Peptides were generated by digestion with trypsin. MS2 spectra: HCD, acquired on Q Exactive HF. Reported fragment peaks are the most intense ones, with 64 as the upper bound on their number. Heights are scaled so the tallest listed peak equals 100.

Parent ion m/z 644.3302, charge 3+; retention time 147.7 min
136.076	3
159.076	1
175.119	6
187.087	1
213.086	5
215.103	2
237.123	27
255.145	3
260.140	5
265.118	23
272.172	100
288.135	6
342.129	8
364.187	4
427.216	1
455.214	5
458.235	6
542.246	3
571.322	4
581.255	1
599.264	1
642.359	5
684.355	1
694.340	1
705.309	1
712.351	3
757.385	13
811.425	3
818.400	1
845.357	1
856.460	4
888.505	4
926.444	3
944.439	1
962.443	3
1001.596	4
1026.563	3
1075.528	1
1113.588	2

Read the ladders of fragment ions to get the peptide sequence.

The precursor appears at m/z 644.3302 with charge 3+; its neutral mass is 1929.969 Da.

y ions in order from the C-terminus, measured from water plus a proton (19.018):
y1 175.119: +156.101 = R
y2 272.172: +97.053 = P
y(n) 458.235: +186.063 = a gap that may be W, or A + D, or E + G (this step gives no order)
y(n) 571.322: +113.087 = L/I
y(n) 642.359: +71.037 = A
y(n) 757.385: +115.026 = D
y(n) 856.460: +99.075 = V
y(n) 1026.563: +170.103 = a gap that may be A + V, or G + L/I (this step gives no order)
y(n) 1113.588: +87.025 = S
Between the last y ion and the whole peptide (MH+): 817.39 = a stretch that the mass alone does not identify

b ions: N-terminus first, starting mass one proton (1.007):
b2 265.118: +264.111 = a gap that may be T + Y (this step gives no order)
b3 364.187: +99.069 = V
b(n) 705.309: +341.122 = a stretch that the mass alone does not identify
b(n) 818.400: +113.091 = L/I
b(n) 962.443: +144.043 = a gap that may be G + S (this step gives no order)
b(n) 1075.528: +113.085 = L/I

From b 962.443, y 1026.563 and the neutral mass: 57.02 = G

That gives (264.111 Da)V(341.122 Da)LSGLVDAL(186.063 Da)PR; these steps do not settle the rest. Each L may be isoleucine.

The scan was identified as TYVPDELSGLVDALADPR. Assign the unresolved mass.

The gap of 264.111 is TY, calculated 264.111.
The gap of 341.122 is PDE, calculated 341.122.
The gap of 186.063 is AD, calculated 186.064.
Calculated mass 1929.968 Da; observed 1929.969 Da.

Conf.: 99%
Explained peaks: 272.172 y2; 237.123 a2; 265.118 b2; 757.385 y7; 342.129 int. PDE; 175.119 y1; 458.235 y4; 642.359 y6; 455.214 int. PDEL; 213.086 int. PD; 571.322 y5; 856.460 y8; 364.187 b3; 255.145 y2-NH3; 962.443 b9; 136.076 Y immonium; 1026.563 y10; 542.246 int. PDELS; 215.103 int. VD; 1113.588 y11; 944.439 b9-H2O; 599.264 int. PDELSG; 1075.528 b10; 705.309 b6; 818.400 b7